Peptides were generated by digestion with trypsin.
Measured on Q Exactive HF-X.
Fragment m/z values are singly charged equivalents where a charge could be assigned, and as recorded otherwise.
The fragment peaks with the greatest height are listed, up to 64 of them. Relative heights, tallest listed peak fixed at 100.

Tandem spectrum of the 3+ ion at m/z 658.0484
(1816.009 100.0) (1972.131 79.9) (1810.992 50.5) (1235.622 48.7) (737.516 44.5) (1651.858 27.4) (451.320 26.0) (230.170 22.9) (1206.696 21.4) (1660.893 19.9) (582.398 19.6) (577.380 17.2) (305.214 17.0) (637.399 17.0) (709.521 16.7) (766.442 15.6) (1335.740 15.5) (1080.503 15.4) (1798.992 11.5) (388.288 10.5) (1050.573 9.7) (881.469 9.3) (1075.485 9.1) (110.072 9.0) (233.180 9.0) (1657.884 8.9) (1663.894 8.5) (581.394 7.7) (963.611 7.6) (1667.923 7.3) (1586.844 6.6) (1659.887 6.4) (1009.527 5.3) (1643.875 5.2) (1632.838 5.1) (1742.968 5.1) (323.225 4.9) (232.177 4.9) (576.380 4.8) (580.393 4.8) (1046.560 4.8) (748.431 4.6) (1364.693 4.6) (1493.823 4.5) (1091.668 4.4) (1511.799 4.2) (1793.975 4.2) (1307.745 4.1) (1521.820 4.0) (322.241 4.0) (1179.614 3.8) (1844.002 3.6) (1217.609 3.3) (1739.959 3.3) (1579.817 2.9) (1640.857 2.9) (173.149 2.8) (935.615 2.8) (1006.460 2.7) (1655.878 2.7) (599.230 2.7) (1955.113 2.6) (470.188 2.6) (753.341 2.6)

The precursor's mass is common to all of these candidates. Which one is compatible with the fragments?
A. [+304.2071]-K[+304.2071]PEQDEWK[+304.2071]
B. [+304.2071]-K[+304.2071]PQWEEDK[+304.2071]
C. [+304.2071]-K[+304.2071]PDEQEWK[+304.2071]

A, which is [+304.2071]-K[+304.2071]PEQDEWK[+304.2071].

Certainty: confident
Interpreted peaks: tag ion at 305.214; y1+ at 451.320; PEQD internal at 470.188; PEQDE internal at 599.230; y2+ at 637.399; a1+ at 709.521; b1+ at 737.516; y3-H2O+ at 748.431; y3+ at 766.442; y4+ at 881.469; a3+ at 935.615; b3+ at 963.611; y5+ at 1009.527; b4+ at 1091.668; b5+ at 1206.696; y7-H2O+ at 1217.609; y7+ at 1235.622; a6+ at 1307.745; b6+ at 1335.740; a7+ at 1493.823; b7+ at 1521.820; parent+ at 1972.131